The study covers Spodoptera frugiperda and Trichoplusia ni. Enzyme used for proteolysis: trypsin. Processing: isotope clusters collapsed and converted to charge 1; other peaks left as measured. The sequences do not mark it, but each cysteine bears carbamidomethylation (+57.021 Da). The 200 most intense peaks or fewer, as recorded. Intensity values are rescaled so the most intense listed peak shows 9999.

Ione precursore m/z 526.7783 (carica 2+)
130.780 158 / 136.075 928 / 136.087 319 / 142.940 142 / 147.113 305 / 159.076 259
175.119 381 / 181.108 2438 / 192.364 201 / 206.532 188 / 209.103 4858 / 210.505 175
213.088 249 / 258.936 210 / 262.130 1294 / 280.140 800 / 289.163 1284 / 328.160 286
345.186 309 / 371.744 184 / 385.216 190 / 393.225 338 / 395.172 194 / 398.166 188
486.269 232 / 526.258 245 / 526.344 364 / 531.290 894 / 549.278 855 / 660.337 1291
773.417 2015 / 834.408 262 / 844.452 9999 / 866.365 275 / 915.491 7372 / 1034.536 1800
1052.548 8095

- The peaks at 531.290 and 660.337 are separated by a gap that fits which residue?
  The peaks are 129.047 apart, matching glutamate (E) with residue mass 129.043.

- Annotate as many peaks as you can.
  y1	175.119
a2	181.108
b2	209.103
b3-H2O	262.130
b3	280.140
y2	289.163
b4	393.225
y4	531.290
y5	660.337
y6	773.417
y7	844.452
y8	915.491
precursor	1052.548

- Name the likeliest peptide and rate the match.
  HAAIEIENR
Certainty: 0.99

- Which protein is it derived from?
  Alpha-1,3-mannosyl-glycoprotein 2-beta-N-acetylglucosaminyltransferase (LOC113504095, A0A7E5WML8, Trichoplusia ni), residues 38 to 46.

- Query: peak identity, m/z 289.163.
  The ion at m/z 289.163 is y2, corresponding to the last 2 residues (NR), charge 1+.

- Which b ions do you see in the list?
  b2, b3 and b4.